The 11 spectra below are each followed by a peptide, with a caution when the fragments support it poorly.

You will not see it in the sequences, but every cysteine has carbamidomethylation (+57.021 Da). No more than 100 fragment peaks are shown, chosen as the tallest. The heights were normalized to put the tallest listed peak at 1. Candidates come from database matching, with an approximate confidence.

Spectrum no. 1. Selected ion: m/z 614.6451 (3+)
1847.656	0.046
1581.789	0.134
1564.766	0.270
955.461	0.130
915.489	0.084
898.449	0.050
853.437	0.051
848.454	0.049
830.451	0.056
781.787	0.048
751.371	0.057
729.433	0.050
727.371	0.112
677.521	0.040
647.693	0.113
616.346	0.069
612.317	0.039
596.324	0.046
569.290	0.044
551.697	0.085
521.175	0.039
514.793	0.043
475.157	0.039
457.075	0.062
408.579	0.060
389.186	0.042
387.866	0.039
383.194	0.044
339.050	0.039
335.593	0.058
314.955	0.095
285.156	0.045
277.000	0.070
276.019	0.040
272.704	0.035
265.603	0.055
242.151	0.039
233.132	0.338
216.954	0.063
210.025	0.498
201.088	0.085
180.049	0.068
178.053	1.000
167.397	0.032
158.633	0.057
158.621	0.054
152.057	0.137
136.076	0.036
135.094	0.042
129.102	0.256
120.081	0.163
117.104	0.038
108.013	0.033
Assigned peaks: 120.081 imm F, 233.132 a2, 389.186 b3, 612.317 b5-H2O, 727.371 y12²⁺, 751.371 y6, 898.449 y7, 955.461 y8, 1564.766 y13-NH3, 1581.789 y13
Interpretation: M(ox)LQLQEKGFSVNFER (0.90)
Error: -0.4 ppm
Explained intensity: 25%
Bond coverage: 5 of 14
Neutral mass: 1840.913 Da
Residues whose order the peaks leave open: M1-L2, L4-K7, S10-R15

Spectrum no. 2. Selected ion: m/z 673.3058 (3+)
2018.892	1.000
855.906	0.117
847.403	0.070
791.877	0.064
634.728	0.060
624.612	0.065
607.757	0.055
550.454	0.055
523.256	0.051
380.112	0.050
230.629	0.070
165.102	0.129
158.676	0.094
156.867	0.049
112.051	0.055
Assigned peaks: 791.877 y13²⁺, 847.403 y14-NH3²⁺, 855.906 y14²⁺
Interpretation: FCQEEDKSTNRPYTSR (0.60); anything else (0.40)
Neutral mass: 2016.896 Da

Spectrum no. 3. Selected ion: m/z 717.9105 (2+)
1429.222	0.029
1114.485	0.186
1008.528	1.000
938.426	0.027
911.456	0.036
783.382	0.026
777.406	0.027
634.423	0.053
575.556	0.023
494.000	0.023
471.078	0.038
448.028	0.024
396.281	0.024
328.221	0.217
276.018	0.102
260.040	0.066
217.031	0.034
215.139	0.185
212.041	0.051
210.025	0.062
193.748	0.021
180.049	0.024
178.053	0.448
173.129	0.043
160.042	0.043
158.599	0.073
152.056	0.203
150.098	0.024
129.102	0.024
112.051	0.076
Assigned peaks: 129.102 y1-H2O, 215.139 b2, 328.221 b3, 1008.528 y9
Interpretation: TLIVPPDAPMRPK (0.90)
Error: -0.0 ppm
Explained intensity: 44%
Bond coverage: 3 of 12
Neutral mass: 1433.806 Da
Residues whose order the peaks leave open: T1-L2, P5-K13

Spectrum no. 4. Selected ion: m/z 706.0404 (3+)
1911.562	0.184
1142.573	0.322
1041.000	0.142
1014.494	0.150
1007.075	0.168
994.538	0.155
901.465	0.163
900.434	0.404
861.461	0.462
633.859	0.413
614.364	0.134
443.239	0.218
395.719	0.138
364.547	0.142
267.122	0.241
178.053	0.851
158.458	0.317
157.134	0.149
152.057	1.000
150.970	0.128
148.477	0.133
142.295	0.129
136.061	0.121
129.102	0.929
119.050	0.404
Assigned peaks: 129.102 y1-H2O, 395.719 y6²⁺, 861.461 y7, 900.434 b9, 1142.573 b11
Interpretation: KALTEANGDIELAIENMRK (0.60); anything else (0.40)
Neutral mass: 2115.099 Da

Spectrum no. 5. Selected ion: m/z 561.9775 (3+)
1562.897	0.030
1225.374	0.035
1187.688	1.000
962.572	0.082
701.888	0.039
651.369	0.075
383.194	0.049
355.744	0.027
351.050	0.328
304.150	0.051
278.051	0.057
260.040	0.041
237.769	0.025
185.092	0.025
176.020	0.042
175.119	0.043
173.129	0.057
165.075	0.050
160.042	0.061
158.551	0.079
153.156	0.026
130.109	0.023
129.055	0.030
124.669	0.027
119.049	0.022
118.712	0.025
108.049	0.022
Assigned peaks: 175.119 y1, 383.194 b4, 651.369 y11²⁺, 701.888 y12²⁺, 962.572 y8, 1187.688 y10
Interpretation: (pyro)-QAVTNPQNTLFAIKR (0.90)
Error: +0.2 ppm
Explained intensity: 54%
Bond coverage: 5 of 14
Neutral mass: 1682.911 Da
Residues whose order the peaks leave open: Q1-V3, P6-Q7, N8-K14

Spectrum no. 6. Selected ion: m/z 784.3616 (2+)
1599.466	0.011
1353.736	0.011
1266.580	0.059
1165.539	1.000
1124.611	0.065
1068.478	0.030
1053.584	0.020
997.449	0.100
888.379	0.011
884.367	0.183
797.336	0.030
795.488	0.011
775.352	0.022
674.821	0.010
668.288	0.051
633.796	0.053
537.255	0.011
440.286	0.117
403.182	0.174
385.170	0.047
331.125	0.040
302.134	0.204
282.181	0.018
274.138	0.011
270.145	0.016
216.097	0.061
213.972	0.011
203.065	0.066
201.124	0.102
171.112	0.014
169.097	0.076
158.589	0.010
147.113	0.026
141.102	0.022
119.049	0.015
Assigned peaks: 141.102 internal PA-CO, 147.113 y1, 169.097 internal PA, 201.124 internal VT, 203.065 b2, 270.145 internal TPA, 274.138 a3, 282.181 internal PAL, 302.134 b3, 385.170 b4-H2O, 403.182 b4, 537.255 y4, 633.796 y11²⁺, 668.288 y5, 674.821 y12-NH3²⁺, 775.352 p-H2O²⁺, 797.336 y6, 884.367 y7, 997.449 y8, 1068.478 y9, 1165.539 y10, 1266.580 y11
Interpretation: SDVTPALSEMMQMK (0.99)
Error: -0.3 ppm
Explained intensity: 85%
Bond coverage: 10 of 13
Neutral mass: 1566.709 Da
Residues whose order the peaks leave open: S1-D2, M11-M13

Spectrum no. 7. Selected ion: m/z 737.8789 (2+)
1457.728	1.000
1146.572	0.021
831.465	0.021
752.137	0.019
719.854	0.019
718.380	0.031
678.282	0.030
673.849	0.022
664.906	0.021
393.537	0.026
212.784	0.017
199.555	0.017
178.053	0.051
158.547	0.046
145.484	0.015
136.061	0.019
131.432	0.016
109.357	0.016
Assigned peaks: 673.849 y12²⁺, 718.380 y6, 831.465 y7, 1146.572 y10
Interpretation: QTVDEALKDAQTR (0.90)
Error: +0.6 ppm
Explained intensity: 7%
Bond coverage: 4 of 12
Neutral mass: 1473.743 Da
Residues whose order the peaks leave open: T2-V3, D4-A6, K8-R13

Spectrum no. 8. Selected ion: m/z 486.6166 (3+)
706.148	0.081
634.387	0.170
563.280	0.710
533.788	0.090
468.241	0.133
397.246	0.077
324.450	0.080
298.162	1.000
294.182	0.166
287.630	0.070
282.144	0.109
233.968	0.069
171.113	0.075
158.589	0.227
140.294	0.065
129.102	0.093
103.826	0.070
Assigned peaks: 129.102 y1-H2O, 171.113 b2, 282.144 y5²⁺, 294.182 y2, 563.280 y5
Interpretation: VAVATIGAVLPGDFK (0.60); anything else (0.40)
Neutral mass: 1456.828 Da

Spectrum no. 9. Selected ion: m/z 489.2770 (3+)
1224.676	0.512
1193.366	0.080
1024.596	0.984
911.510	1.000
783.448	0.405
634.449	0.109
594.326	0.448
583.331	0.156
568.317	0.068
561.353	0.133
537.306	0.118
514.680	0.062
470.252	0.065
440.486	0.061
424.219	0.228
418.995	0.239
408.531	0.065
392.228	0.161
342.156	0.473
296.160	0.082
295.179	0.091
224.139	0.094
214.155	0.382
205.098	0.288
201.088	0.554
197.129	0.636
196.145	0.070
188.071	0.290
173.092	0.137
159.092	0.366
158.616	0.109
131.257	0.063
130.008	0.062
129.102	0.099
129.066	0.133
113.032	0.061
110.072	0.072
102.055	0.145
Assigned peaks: 102.055 imm E, 110.072 imm H, 129.066 internal GA, 159.092 imm W, 173.092 internal AE-CO, 201.088 internal AE, 205.098 y1, 214.155 a2, 224.139 b2-H2O, 295.179 b3-H2O, 296.160 b3-NH3, 342.156 y2, 392.228 y6²⁺, 424.219 b4-H2O, 470.252 y3, 537.306 b5-H2O, 568.317 y10-H2O²⁺, 583.331 y4, 594.326 b6-H2O, 783.448 y6, 911.510 y8, 1024.596 y9, 1224.676 y11
Interpretation: QIAEIGASLIKHW (0.99)
Error: +0.2 ppm
Explained intensity: 77%
Bond coverage: 8 of 12
Neutral mass: 1464.809 Da
Residues whose order the peaks leave open: Q1-I2, A3-E4, G6-A7, S8-L9

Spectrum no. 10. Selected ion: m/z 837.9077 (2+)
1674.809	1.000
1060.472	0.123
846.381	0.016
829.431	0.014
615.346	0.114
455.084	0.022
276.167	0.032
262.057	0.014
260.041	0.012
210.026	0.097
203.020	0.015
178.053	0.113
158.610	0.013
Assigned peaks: 276.167 y2, 615.346 y5, 846.381 b7, 1060.472 b9, 1674.809 p
Interpretation: SERFPNDVDPIETR (0.60); anything else (0.40)
Neutral mass: 1673.801 Da

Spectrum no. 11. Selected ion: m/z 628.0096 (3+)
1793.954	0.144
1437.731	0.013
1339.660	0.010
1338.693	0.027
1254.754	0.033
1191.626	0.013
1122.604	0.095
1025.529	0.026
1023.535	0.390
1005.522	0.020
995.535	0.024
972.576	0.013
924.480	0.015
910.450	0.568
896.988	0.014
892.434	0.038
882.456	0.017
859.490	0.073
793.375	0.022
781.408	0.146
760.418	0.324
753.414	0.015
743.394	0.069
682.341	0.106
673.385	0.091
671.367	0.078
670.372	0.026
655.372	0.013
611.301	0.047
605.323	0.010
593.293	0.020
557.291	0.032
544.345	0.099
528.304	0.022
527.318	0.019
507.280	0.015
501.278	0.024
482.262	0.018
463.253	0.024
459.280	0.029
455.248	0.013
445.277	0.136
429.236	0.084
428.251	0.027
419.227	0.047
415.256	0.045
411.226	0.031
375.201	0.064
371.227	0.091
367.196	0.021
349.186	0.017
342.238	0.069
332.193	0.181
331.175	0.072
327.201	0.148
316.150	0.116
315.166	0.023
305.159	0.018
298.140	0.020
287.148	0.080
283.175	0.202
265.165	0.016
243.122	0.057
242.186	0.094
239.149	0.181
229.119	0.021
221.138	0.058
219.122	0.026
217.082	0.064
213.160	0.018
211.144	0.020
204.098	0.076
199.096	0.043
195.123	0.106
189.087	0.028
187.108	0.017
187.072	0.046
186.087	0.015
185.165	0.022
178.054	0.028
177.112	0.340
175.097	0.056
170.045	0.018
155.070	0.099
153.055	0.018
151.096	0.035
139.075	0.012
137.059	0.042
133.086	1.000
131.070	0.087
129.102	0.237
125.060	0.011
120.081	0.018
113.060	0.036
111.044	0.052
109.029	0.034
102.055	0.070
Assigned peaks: 102.055 imm E, 186.087 y2-H2O, 187.072 y2-NH3, 204.098 y2, 298.140 internal VSE-H2O, 315.166 y3-NH3, 316.150 internal VSE, 332.193 y3, 371.227 internal IEK, 428.251 y4-NH3, 429.236 internal EIVS, 445.277 y4, 482.262 b4, 527.318 y5-NH3, 544.345 y5, 593.293 b5-H2O, 605.323 b11²⁺, 611.301 b5, 655.372 y6-H2O, 673.385 y6, 682.341 b6, 743.394 y7-NH3, 753.414 a7, 760.418 y7, 781.408 b7, 859.490 y8, 882.456 a8, 892.434 b8-H2O, 896.988 b16²⁺, 910.450 b8, 972.576 y9, 995.535 a9, 1005.522 b9-H2O, 1023.535 b9, 1122.604 b10, 1191.626 b11-H2O, 1338.693 b12
Interpretation: (pyro)-QIEKEAVEIVSEVLKNA (0.99)
Error: -1.3 ppm
Explained intensity: 43%
Bond coverage: 13 of 16
Neutral mass: 1881.007 Da
Residues whose order the peaks leave open: Q1-K4

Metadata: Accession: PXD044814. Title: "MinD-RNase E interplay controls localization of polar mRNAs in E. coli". The biological source of the sample is Escherichia coli. Digest: trypsin. For these measurements the instrument was Q Exactive Plus. Processing: isotope clusters collapsed and converted to charge 1; other peaks left as measured.